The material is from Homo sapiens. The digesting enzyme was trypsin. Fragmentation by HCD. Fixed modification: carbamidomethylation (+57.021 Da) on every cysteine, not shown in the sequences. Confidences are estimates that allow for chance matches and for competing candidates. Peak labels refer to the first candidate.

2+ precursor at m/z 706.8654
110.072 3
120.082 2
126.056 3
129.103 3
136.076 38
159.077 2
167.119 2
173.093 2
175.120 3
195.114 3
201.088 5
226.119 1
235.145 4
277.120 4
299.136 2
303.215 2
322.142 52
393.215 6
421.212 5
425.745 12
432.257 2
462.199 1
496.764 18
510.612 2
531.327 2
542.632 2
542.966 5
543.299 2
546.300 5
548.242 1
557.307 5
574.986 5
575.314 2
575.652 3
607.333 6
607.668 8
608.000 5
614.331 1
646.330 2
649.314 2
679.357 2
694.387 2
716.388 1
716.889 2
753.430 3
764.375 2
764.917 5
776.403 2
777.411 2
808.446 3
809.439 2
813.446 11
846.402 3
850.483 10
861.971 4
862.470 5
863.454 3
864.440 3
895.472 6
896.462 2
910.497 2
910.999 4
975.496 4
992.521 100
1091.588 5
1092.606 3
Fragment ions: 129.103 (y1-H2O), 136.076 (immonium Y), 159.077 (b2), 299.136 (internal PSN), 303.215 (y2), 322.142 (b3), 393.215 (a4), 421.212 (b4), 432.257 (y3), 462.199 (internal PSNY), 496.764 (y8++), 531.327 (y4), 546.300 (y9++), 694.387 (y5), 808.446 (y6), 895.472 (y7), 975.496 (y8-NH3), 992.521 (y8), 1091.588 (y9)
Best candidate: TGYVPSNYVERK
Est. probability: 99%
Alternatives: none
Modified residues: none; Chemical formula: C63H97N17O20; Explained intensity: 61%; Bond coverage: 9 of 11; Taxon: Homo sapiens; Order not shown by the fragments: T1-G2, R11-K12